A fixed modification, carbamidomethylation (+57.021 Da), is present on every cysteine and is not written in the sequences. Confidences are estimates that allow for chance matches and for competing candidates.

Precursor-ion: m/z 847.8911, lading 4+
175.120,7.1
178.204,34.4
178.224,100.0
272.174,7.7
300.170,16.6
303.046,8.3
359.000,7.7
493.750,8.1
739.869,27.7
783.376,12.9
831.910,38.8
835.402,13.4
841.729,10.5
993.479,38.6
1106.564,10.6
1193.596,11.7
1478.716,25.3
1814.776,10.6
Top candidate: LWTSASDQQMTEFSNPSPSTSISAEGK[GG]TMR
Confidence: highly likely
Next best: nothing close
Elemental formula: C141H222N40O53S2; Calculated monoisotopic mass: 3387.5347 Da; Precursor error: +0.2 ppm; Bond coverage: 9 of 29; Protein's organism: Homo sapiens; Observed mass: 3387.535 Da; Order not shown by the fragments: L1-W2, T3-N15, P18-T20, S23-A24, E25-M29
Ions assigned: 175.120 y1+; 835.402 y6+; 993.479 y8+; 1106.564 y9+; 1193.596 y10+; 1478.716 y13+; 739.869 y13++; 783.376 y14++; 831.910 y15++; 300.170 b2+; 272.174 a2+

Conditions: In terms of species, the sample is from Homo sapiens. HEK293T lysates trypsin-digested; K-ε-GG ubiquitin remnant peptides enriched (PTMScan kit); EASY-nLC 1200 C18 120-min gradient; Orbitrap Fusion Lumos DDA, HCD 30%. Sample details: strain: HEK293T; material: cells; genotype: mysterin RING finger and ATPase mutant (H4014N/K2426A/K2775A) overexpression; extract: K-ε-GG ubiquitin remnant peptide enrichment. Proteins were digested with trypsin. Instrument used: Orbitrap Fusion Lumos. Fragmentation used: HCD.